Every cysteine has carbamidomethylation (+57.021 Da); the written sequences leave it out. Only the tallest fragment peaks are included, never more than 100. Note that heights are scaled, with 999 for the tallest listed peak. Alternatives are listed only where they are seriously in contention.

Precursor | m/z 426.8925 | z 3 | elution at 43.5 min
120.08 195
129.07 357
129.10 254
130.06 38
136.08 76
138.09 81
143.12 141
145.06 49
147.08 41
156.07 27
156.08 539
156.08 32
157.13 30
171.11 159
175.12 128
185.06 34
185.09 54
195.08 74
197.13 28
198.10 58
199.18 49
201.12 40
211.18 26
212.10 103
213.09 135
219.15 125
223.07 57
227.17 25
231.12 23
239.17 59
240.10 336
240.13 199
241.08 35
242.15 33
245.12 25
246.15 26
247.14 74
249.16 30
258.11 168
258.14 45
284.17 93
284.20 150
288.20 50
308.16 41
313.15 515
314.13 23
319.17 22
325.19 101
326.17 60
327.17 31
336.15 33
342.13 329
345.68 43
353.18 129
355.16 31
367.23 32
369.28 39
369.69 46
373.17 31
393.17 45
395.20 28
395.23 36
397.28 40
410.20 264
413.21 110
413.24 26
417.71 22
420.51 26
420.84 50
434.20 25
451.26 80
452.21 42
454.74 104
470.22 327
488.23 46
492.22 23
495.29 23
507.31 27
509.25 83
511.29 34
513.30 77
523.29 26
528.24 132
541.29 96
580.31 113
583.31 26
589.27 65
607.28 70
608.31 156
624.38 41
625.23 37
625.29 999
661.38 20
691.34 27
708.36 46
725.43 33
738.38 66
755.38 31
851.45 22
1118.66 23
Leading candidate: EQIGLIPDEKH
Assignment confidence: firm
Modifications: none
Elemental formula: C56H91N15O19
Protein: Uncharacterized protein (NVIE_004540, A0A060HGB8)
Residues: 70-80
Species: Nitrososphaera viennensis
Residues the ladder does not order: E1-Q2
Ions assigned:
internal IG-CO: 143.12
y1: 156.08
internal IG: 171.11
internal PD-CO: 185.09
y3-H2O^2: 198.10
internal LI-CO: 199.18
internal PD: 213.09
internal LI: 227.17
b2-H2O: 240.10
internal EK-H2O: 240.13
b2-NH3: 241.08
internal QI: 242.15
b2: 258.11
internal EK: 258.14
y2: 284.17
internal IGL: 284.20
y5^2: 313.15
internal IPD: 326.17
internal PDE: 342.13
b3-H2O: 353.18
internal DEK-H2O: 355.16
y6^2: 369.69
internal DEK: 373.17
y3-H2O: 395.20
internal IGLI: 397.28
b4-H2O: 410.20
y3: 413.21
y8^2: 454.74
internal PDEK: 470.22
y9^2: 511.29
a5: 513.30
b5-H2O: 523.29
y4: 528.24
b5: 541.29
y5-H2O: 607.28
y5: 625.29
y6: 738.38
y7: 851.45

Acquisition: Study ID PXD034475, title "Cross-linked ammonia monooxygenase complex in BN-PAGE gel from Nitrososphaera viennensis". Sample origin: Nitrososphaera viennensis EN76. The sample: strain: EN76; material: membrane protein complex (ammonia monooxygenase band); treatment: DSSO cross-linking; medium: freshwater medium with ammonium chloride and pyruvate, continuous culture; extract: DDM membrane extract, BN-PAGE band 7. Cleavage enzyme: trypsin. Instrument = Q Exactive HF; fragmentation = HCD.